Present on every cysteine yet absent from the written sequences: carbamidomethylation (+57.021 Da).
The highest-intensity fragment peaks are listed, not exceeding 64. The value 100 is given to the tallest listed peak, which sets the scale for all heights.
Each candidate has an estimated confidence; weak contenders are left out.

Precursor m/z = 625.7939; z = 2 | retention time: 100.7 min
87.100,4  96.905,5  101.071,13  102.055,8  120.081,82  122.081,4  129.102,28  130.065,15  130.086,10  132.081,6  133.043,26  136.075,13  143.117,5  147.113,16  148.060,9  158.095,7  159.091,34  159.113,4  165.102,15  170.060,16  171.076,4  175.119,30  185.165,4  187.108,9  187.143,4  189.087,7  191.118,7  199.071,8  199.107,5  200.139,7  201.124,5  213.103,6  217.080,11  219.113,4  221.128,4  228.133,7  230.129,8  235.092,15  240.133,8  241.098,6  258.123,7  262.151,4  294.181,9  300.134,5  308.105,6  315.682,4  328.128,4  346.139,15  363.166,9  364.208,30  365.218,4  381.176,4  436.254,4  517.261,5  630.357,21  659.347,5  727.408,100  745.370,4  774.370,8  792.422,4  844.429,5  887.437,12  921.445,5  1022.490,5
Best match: ESFCPPSALSR, probability 0.99
Molecular formula: C53H83N15O18S
Calculated mass: 1249.5761 Da
Intensity explained: 50%
Bonds covered: 6 of 10
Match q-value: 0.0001
Precursor neutral mass: 1249.573 Da
Fragment ions: 175.12 y1+, 262.15 y2+, 630.36 y6+, 315.68 y6++, 727.41 y7+, 364.21 y7++, 887.44 y8+, 217.08 b2+, 158.10 y1-NH3+, 199.07 b2-H2O+, 346.14 b3-H2O+, 102.06 a1+, 189.09 a2+, 201.12 int. LS, 308.11 int. FC, 120.08 imm F, 133.04 imm C(cam)

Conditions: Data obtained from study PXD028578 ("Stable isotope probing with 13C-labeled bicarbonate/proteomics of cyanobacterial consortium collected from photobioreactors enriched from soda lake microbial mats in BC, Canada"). Sample details: organism: cyanobacterial consortium (Candidatus Phormidium alkaliphilum with heterotrophic bacteria); material: cell pellet; treatment: 13C-bicarbonate (2% 13C); setting: stirred photobioreactor, 16:8 h light:dark. The enzyme used for digestion was trypsin. The spectra come from Q Exactive, and fragmentation was by HCD.